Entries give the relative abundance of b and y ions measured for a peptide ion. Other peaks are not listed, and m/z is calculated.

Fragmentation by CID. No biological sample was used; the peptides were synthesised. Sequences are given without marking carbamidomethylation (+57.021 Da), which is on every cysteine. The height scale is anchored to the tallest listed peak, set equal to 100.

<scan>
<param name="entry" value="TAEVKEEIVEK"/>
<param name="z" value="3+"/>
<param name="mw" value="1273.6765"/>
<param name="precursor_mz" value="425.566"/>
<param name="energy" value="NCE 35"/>
<data>
  <ion mz="147.113" intensity="1.0" annotation="y1"/>
  <ion mz="173.092" intensity="21.0" annotation="b2"/>
  <ion mz="276.155" intensity="2.0" annotation="y2"/>
  <ion mz="302.135" intensity="4.0" annotation="b3"/>
  <ion mz="375.224" intensity="6.0" annotation="y3"/>
  <ion mz="394.195" intensity="2.0" annotation="b7^2"/>
  <ion mz="401.203" intensity="6.0" annotation="b4"/>
  <ion mz="437.748" intensity="7.0" annotation="y7^2"/>
  <ion mz="487.282" intensity="22.0" annotation="y8^2"/>
  <ion mz="488.308" intensity="18.0" annotation="y4"/>
  <ion mz="551.803" intensity="100.0" annotation="y9^2"/>
  <ion mz="587.322" intensity="26.0" annotation="y10^2"/>
  <ion mz="617.350" intensity="1.0" annotation="y5"/>
  <ion mz="746.393" intensity="3.0" annotation="y6"/>
  <ion mz="787.383" intensity="1.0" annotation="b7"/>
</data>
</scan>

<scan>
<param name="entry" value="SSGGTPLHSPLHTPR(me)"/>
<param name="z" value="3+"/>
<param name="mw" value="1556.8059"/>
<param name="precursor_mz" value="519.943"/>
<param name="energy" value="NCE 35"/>
<data>
  <ion mz="175.071" intensity="7.0" annotation="b2"/>
  <ion mz="189.135" intensity="1.0" annotation="y1"/>
  <ion mz="262.651" intensity="4.0" annotation="y4^2"/>
  <ion mz="286.187" intensity="2.0" annotation="y2"/>
  <ion mz="289.114" intensity="2.0" annotation="b4"/>
  <ion mz="367.719" intensity="2.0" annotation="y6^2"/>
  <ion mz="387.235" intensity="4.0" annotation="y3"/>
  <ion mz="390.162" intensity="8.0" annotation="b5"/>
  <ion mz="411.235" intensity="4.0" annotation="y7^2"/>
  <ion mz="479.764" intensity="6.0" annotation="y8^2"/>
  <ion mz="536.307" intensity="2.0" annotation="y9^2"/>
  <ion mz="584.833" intensity="50.0" annotation="y10^2"/>
  <ion mz="600.299" intensity="2.0" annotation="b7"/>
  <ion mz="635.357" intensity="10.0" annotation="y11^2"/>
  <ion mz="636.820" intensity="3.0" annotation="b13^2"/>
  <ion mz="637.378" intensity="4.0" annotation="y5"/>
  <ion mz="663.867" intensity="7.0" annotation="y12^2"/>
  <ion mz="685.347" intensity="1.0" annotation="b14^2"/>
  <ion mz="692.378" intensity="100.0" annotation="y13^2"/>
  <ion mz="734.431" intensity="2.0" annotation="y6"/>
  <ion mz="735.894" intensity="4.0" annotation="y14^2"/>
  <ion mz="737.358" intensity="2.0" annotation="b8"/>
  <ion mz="821.463" intensity="1.0" annotation="y7"/>
  <ion mz="1034.526" intensity="1.0" annotation="b11"/>
</data>
</scan>

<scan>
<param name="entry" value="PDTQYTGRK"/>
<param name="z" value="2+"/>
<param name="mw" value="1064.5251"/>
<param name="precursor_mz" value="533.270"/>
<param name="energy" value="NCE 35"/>
<data>
  <ion mz="213.087" intensity="14.0" annotation="b2"/>
  <ion mz="303.214" intensity="2.0" annotation="y2"/>
  <ion mz="312.677" intensity="3.0" annotation="y5^2"/>
  <ion mz="314.135" intensity="7.0" annotation="b3"/>
  <ion mz="360.235" intensity="9.0" annotation="y3"/>
  <ion mz="376.706" intensity="3.0" annotation="y6^2"/>
  <ion mz="427.230" intensity="100.0" annotation="y7^2"/>
  <ion mz="442.193" intensity="9.0" annotation="b4"/>
  <ion mz="460.217" intensity="19.0" annotation="b8^2"/>
  <ion mz="461.283" intensity="24.0" annotation="y4"/>
  <ion mz="484.743" intensity="17.0" annotation="y8^2"/>
  <ion mz="605.257" intensity="9.0" annotation="b5"/>
  <ion mz="624.346" intensity="38.0" annotation="y5"/>
  <ion mz="706.304" intensity="2.0" annotation="b6"/>
  <ion mz="752.405" intensity="12.0" annotation="y6"/>
  <ion mz="763.326" intensity="2.0" annotation="b7"/>
  <ion mz="853.453" intensity="23.0" annotation="y7"/>
  <ion mz="919.427" intensity="9.0" annotation="b8"/>
  <ion mz="968.480" intensity="7.0" annotation="y8"/>
</data>
</scan>

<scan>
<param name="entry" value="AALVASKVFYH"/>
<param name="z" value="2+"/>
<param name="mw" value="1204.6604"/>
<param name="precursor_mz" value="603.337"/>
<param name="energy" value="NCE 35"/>
<data>
  <ion mz="256.166" intensity="25.0" annotation="b3"/>
  <ion mz="319.140" intensity="14.0" annotation="y2"/>
  <ion mz="355.234" intensity="13.0" annotation="b4"/>
  <ion mz="370.737" intensity="2.0" annotation="b8^2"/>
  <ion mz="390.706" intensity="2.0" annotation="y6^2"/>
  <ion mz="426.271" intensity="17.0" annotation="b5"/>
  <ion mz="444.271" intensity="2.0" annotation="b9^2"/>
  <ion mz="466.208" intensity="20.0" annotation="y3"/>
  <ion mz="475.758" intensity="36.0" annotation="y8^2"/>
  <ion mz="513.303" intensity="7.0" annotation="b6"/>
  <ion mz="525.803" intensity="2.0" annotation="b10^2"/>
  <ion mz="532.300" intensity="67.0" annotation="y9^2"/>
  <ion mz="565.277" intensity="25.0" annotation="y4"/>
  <ion mz="567.819" intensity="12.0" annotation="y10^2"/>
  <ion mz="641.398" intensity="6.0" annotation="b7"/>
  <ion mz="693.372" intensity="18.0" annotation="y5"/>
  <ion mz="740.466" intensity="16.0" annotation="b8"/>
  <ion mz="780.404" intensity="57.0" annotation="y6"/>
  <ion mz="851.441" intensity="100.0" annotation="y7"/>
  <ion mz="887.535" intensity="18.0" annotation="b9"/>
  <ion mz="950.509" intensity="31.0" annotation="y8"/>
  <ion mz="1050.598" intensity="41.0" annotation="b10"/>
  <ion mz="1063.594" intensity="5.0" annotation="y9"/>
</data>
</scan>

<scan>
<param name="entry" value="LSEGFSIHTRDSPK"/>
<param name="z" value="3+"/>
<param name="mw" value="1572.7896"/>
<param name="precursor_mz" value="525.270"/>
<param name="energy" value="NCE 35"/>
<data>
  <ion mz="201.123" intensity="13.0" annotation="b2"/>
  <ion mz="330.166" intensity="1.0" annotation="b3"/>
  <ion mz="331.198" intensity="5.0" annotation="y3"/>
  <ion mz="352.190" intensity="2.0" annotation="y6^2"/>
  <ion mz="387.187" intensity="1.0" annotation="b4"/>
  <ion mz="420.720" intensity="5.0" annotation="y7^2"/>
  <ion mz="477.262" intensity="3.0" annotation="y8^2"/>
  <ion mz="594.312" intensity="10.0" annotation="y10^2"/>
  <ion mz="622.307" intensity="2.0" annotation="b11^2"/>
  <ion mz="622.823" intensity="53.0" annotation="y11^2"/>
  <ion mz="687.344" intensity="100.0" annotation="y12^2"/>
  <ion mz="714.349" intensity="3.0" annotation="b13^2"/>
  <ion mz="730.860" intensity="58.0" annotation="y13^2"/>
</data>
</scan>

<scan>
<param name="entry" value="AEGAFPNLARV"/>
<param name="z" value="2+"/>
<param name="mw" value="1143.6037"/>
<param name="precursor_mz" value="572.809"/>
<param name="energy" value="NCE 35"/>
<data>
  <ion mz="201.087" intensity="5.0" annotation="b2"/>
  <ion mz="258.108" intensity="9.0" annotation="b3"/>
  <ion mz="286.679" intensity="1.0" annotation="y5^2"/>
  <ion mz="329.146" intensity="11.0" annotation="b4"/>
  <ion mz="335.206" intensity="4.0" annotation="y6^2"/>
  <ion mz="408.740" intensity="8.0" annotation="y7^2"/>
  <ion mz="458.309" intensity="18.0" annotation="y4"/>
  <ion mz="472.769" intensity="7.0" annotation="y9^2"/>
  <ion mz="476.214" intensity="29.0" annotation="b5"/>
  <ion mz="537.291" intensity="4.0" annotation="y10^2"/>
  <ion mz="669.404" intensity="100.0" annotation="y6"/>
  <ion mz="816.473" intensity="33.0" annotation="y7"/>
  <ion mz="887.510" intensity="2.0" annotation="y8"/>
  <ion mz="944.531" intensity="13.0" annotation="y9"/>
</data>
</scan>

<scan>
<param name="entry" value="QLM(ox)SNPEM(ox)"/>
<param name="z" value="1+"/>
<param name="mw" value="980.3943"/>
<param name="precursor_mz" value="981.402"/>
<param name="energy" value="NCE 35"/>
<data>
  <ion mz="295.096" intensity="2.0" annotation="y2"/>
  <ion mz="389.185" intensity="5.0" annotation="b3"/>
  <ion mz="392.149" intensity="100.0" annotation="y3"/>
  <ion mz="506.192" intensity="10.0" annotation="y4"/>
  <ion mz="590.260" intensity="39.0" annotation="b5"/>
  <ion mz="593.224" intensity="10.0" annotation="y5"/>
  <ion mz="687.313" intensity="7.0" annotation="b6"/>
  <ion mz="740.259" intensity="16.0" annotation="y6"/>
  <ion mz="816.356" intensity="23.0" annotation="b7"/>
  <ion mz="853.343" intensity="5.0" annotation="y7"/>
</data>
</scan>

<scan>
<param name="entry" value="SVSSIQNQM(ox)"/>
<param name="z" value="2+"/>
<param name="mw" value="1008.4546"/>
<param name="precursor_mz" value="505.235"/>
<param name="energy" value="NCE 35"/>
<data>
  <ion mz="166.053" intensity="31.0" annotation="y1"/>
  <ion mz="187.108" intensity="6.0" annotation="b2"/>
  <ion mz="274.140" intensity="5.0" annotation="b3"/>
  <ion mz="294.112" intensity="10.0" annotation="y2"/>
  <ion mz="361.172" intensity="3.0" annotation="b4"/>
  <ion mz="408.155" intensity="71.0" annotation="y3"/>
  <ion mz="474.256" intensity="100.0" annotation="b5"/>
  <ion mz="536.213" intensity="58.0" annotation="y4"/>
  <ion mz="602.314" intensity="31.0" annotation="b6"/>
  <ion mz="649.297" intensity="9.0" annotation="y5"/>
  <ion mz="716.357" intensity="8.0" annotation="b7"/>
  <ion mz="736.329" intensity="8.0" annotation="y6"/>
  <ion mz="823.361" intensity="13.0" annotation="y7"/>
  <ion mz="844.416" intensity="43.0" annotation="b8"/>
</data>
</scan>

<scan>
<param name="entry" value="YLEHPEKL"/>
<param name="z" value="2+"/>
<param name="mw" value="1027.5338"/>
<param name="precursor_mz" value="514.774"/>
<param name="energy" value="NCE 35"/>
<data>
  <ion mz="243.650" intensity="4.0" annotation="y4^2"/>
  <ion mz="260.197" intensity="18.0" annotation="y2"/>
  <ion mz="277.155" intensity="51.0" annotation="b2"/>
  <ion mz="312.179" intensity="3.0" annotation="y5^2"/>
  <ion mz="376.701" intensity="13.0" annotation="y6^2"/>
  <ion mz="389.239" intensity="7.0" annotation="y3"/>
  <ion mz="406.197" intensity="13.0" annotation="b3"/>
  <ion mz="433.243" intensity="21.0" annotation="y7^2"/>
  <ion mz="449.227" intensity="61.0" annotation="b7^2"/>
  <ion mz="486.292" intensity="100.0" annotation="y4"/>
  <ion mz="543.256" intensity="52.0" annotation="b4"/>
  <ion mz="623.351" intensity="43.0" annotation="y5"/>
  <ion mz="640.309" intensity="3.0" annotation="b5"/>
  <ion mz="752.394" intensity="88.0" annotation="y6"/>
  <ion mz="769.352" intensity="36.0" annotation="b6"/>
  <ion mz="865.478" intensity="11.0" annotation="y7"/>
  <ion mz="897.446" intensity="21.0" annotation="b7"/>
</data>
</scan>